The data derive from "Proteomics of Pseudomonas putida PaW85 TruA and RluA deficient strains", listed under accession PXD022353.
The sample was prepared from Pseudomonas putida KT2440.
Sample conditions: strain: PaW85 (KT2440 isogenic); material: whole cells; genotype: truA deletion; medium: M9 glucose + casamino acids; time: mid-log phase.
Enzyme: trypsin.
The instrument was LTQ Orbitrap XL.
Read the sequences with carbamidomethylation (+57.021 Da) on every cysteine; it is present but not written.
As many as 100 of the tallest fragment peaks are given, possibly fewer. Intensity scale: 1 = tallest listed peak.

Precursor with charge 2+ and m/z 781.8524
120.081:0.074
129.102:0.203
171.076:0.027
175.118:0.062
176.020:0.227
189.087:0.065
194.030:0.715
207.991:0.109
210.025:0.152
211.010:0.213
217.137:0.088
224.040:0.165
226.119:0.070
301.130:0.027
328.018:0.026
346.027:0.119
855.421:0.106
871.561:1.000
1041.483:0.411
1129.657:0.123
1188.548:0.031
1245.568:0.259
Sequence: TSEGFGEDTYLTSR - highly likely
Modifications: none | Formula: C66H99N17O27 | Matched intensity: 24% | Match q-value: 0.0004 | Order not fixed by the main ion series: T1-S2, G6-E7, D8-S13
Explained peaks: imm(F) = 120.081 | b2-H2O = 171.076 | y1 = 175.118 | b2 = 189.087 | y7 = 855.421 | y9 = 1041.483 | y10 = 1188.548 | y11 = 1245.568